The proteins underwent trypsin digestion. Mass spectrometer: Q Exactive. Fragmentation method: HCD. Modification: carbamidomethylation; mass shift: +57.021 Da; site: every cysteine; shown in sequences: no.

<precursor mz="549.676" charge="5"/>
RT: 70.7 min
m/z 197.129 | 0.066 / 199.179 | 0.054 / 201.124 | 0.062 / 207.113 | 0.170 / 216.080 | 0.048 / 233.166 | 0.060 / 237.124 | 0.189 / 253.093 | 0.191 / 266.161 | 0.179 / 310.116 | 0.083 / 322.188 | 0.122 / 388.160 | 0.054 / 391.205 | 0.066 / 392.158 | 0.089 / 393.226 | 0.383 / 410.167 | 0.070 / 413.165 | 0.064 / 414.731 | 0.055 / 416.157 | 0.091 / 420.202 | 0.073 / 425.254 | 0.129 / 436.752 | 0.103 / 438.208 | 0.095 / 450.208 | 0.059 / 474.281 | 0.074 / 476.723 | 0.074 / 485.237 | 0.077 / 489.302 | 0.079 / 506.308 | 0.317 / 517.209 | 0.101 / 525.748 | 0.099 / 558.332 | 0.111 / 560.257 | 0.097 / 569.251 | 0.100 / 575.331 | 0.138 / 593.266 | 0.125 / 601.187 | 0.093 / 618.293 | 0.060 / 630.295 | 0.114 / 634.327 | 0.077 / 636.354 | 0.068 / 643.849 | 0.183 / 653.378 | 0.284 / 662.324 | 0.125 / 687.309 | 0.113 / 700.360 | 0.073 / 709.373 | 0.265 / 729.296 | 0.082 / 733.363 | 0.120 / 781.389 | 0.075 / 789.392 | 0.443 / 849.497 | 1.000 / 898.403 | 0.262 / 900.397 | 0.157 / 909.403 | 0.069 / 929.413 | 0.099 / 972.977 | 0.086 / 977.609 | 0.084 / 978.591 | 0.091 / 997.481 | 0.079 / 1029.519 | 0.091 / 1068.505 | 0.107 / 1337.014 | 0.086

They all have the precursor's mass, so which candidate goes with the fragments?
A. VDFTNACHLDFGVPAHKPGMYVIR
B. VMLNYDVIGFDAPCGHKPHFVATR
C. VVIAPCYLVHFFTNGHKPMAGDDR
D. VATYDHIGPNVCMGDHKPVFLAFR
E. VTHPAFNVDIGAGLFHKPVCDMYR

D
Count the b and y ions that match: 0 for A, 0 for B, 0 for C, 15 for D and 3 for E.

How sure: very strong
Peak identities: 197.129 -> int(PV) | 253.093 -> int(DH) | 266.161 -> int(HK) | 310.116 -> int(GDH) | 322.188 -> y2+ | 393.226 -> y3+ | 416.157 -> int(YDH) | 420.202 -> b8-H2O++ | 425.254 -> y7++ | 438.208 -> int(GDHK) | 489.302 -> y8++ | 506.308 -> y4+ | 525.748 -> b10-H2O++ | 636.354 -> y5-NH3+ | 643.849 -> y11++ | 653.378 -> y5+ | 687.309 -> b6+ | 700.360 -> y12-H2O++ | 709.373 -> y12++ | 789.392 -> y13++ | 849.497 -> y7+ | 972.977 -> y17++ | 977.609 -> y8+ | 1029.519 -> y18++ | 1068.505 -> b10+